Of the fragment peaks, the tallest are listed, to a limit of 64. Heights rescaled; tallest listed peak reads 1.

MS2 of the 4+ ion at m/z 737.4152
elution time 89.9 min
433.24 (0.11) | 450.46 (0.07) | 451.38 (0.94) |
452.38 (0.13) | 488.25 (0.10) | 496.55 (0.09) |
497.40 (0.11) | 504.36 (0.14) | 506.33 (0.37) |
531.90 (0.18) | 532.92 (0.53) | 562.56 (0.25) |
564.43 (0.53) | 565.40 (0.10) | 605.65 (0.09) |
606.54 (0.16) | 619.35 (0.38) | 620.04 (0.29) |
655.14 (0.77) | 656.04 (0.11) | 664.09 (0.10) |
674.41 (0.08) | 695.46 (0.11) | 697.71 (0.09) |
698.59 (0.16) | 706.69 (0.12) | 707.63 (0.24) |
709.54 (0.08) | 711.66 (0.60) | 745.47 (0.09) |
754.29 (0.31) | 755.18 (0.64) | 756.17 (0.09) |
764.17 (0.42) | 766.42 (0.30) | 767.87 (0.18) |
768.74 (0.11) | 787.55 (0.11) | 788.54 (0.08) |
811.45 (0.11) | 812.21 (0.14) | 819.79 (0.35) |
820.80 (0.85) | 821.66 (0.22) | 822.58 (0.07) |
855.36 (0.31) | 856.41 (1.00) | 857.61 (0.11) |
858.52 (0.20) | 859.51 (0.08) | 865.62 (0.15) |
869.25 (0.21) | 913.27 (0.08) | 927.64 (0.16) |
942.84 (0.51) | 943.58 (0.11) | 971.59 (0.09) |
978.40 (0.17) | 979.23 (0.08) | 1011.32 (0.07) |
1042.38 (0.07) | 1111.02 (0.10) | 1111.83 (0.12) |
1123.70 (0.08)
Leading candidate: LP[Oxidation]SRHAISEVMSWISLMESVILK[iTRAQ8plex], 0.15; LPSRH[Oxidation]AISEVMSWISLMESVILK[iTRAQ8plex], 0.15; LPSRHAISEVMSW[Oxidation]ISLMESVILK[iTRAQ8plex], 0.10; LPSRHAISEVM[Oxidation]SWISLMESVILK[iTRAQ8plex], 0.05
Assigned peaks, assuming the first:
433.24,y1-H2O
451.38,y1
452.38,y1 13C
504.36,b9(2+) or b13(3+)
562.56,y7(2+)
564.43,y2
565.40,y2 13C
619.35,b11(2+)
812.21,y11(2+)
855.36,y12(2+)
856.41,b15(2+)
1042.38,b18(2+)
1123.70,y7

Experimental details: The sample material stems from Rattus rattus. Conditions of this sample: material: INS-1E insulinoma cells; strain: INS-1E. Cleaved with trypsin. Acquisition: CID on LTQ Orbitrap Velos. Expect fragment mass errors of up to 0.5 m/z.